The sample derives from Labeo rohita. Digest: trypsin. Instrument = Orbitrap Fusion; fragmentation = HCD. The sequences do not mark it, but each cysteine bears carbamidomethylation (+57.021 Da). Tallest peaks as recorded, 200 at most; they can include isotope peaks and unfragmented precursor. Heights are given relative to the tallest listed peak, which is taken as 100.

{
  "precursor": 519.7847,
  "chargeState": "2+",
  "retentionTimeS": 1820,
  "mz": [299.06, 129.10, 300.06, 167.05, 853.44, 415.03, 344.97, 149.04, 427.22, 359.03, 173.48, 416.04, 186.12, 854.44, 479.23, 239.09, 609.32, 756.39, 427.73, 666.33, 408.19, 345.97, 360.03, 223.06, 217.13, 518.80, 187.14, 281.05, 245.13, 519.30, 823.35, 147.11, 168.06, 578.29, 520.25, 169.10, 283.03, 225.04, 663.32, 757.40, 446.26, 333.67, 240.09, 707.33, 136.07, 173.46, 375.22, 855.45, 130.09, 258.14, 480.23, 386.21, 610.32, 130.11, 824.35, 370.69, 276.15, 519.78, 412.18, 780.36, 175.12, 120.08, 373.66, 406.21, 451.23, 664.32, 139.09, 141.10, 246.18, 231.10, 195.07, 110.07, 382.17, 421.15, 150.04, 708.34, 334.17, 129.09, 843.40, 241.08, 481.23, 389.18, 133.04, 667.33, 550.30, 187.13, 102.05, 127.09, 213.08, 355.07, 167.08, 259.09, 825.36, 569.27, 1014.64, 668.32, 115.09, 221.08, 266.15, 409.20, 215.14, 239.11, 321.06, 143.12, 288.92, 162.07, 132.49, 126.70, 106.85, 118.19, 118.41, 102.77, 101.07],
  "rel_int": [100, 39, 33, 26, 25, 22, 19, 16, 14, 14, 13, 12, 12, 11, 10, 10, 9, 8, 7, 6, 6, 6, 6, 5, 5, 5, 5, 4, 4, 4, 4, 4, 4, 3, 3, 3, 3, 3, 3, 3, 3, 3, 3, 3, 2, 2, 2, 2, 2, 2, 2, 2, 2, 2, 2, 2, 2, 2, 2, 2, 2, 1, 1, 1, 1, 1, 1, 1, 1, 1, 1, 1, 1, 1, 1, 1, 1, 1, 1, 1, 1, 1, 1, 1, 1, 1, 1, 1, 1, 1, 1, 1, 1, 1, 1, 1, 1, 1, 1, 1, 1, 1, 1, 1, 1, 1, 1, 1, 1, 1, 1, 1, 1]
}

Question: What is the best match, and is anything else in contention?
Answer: GKPFYAVEK, 0.99

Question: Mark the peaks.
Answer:
  102.05 Imm-E
  120.08 Imm-F
  129.10 y1-H2O+
  130.09 y1-NH3+
  130.11 y1-H2O+ M+1
  136.07 Imm-Y
  147.11 y1+
  169.10 b2-NH3+
  186.12 b2+
  187.13 b2+ M+1
  258.14 y2-H2O+
  266.15 b3-NH3+
  276.15 y2+
  375.22 y3+
  427.22 y7++
  427.73 y7++ M+1
  446.26 y4+
  519.78 prec++
  609.32 y5+
  610.32 y5+ M+1
  756.39 y6+
  757.40 y6+ M+1
  853.44 y7+
  854.44 y7+ M+1
  855.45 y7+ M+2

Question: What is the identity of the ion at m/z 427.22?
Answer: What appears at m/z 427.22 is y7++, namely the last 7 residues (PFYAVEK), charge 2+.

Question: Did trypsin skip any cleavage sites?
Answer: Missed cleavages: none.